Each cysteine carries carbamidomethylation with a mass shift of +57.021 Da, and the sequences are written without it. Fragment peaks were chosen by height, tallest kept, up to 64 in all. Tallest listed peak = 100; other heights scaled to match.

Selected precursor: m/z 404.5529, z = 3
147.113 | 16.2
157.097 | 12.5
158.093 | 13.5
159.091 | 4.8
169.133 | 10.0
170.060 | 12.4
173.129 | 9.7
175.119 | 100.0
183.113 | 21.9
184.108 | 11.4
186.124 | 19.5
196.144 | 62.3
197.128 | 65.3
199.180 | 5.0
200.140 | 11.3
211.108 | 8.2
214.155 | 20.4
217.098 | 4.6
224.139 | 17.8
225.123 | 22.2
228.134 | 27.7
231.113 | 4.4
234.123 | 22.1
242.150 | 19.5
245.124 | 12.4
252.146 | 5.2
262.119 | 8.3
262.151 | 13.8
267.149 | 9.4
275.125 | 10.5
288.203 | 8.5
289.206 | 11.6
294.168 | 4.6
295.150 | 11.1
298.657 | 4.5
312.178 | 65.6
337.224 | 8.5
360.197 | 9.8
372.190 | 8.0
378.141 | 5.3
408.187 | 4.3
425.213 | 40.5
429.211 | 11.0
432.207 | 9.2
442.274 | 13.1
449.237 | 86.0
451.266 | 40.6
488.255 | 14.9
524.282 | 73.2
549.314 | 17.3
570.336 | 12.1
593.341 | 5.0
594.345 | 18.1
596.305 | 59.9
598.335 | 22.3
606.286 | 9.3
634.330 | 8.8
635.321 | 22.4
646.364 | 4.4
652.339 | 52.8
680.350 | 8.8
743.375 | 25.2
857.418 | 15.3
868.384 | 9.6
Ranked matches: {"QILNFFHHR": "99%"}
Modified residues: none | Molecular formula: C57H82N18O12 | Matched intensity: 49% | Bond coverage: 7 of 8 | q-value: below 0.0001 | Protein: RAB7A-interacting MON1-CCZ1 complex subunit 1 (RIMOC1, A6NDU8) | Position in protein: 284-292 | Species: Homo sapiens | Observed mass: 1210.637 Da | Order taken from the database: Q1-I2
Assignments: [(175.119, "y1"), (449.237, "y3"), (312.178, "y2"), (596.305, "y4"), (451.266, "b4-H2O"), (228.134, "internal-LN"), (743.375, "y5"), (598.335, "b5-H2O"), (225.123, "y3^2"), (234.123, "internal-NF-CO"), (214.155, "a2"), (242.150, "b2"), (224.139, "b2-H2O"), (857.418, "y6"), (158.093, "y1-NH3"), (200.140, "internal-LN-CO"), (295.150, "y2-NH3"), (429.211, "y6^2"), (275.125, "internal-HH"), (432.207, "y3-NH3"), (337.224, "b3-H2O"), (262.119, "internal-NF"), (372.190, "y5^2"), (294.168, "y2-H2O"), (298.657, "y4^2")]

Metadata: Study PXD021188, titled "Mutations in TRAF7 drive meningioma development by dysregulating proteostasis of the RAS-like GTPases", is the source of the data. Taxon: Homo sapiens. Conditions of this sample: material: primary meningeal cells; extract: tryptic digest, total proteome. The proteins underwent trypsin digestion. Spectra from Q Exactive HF.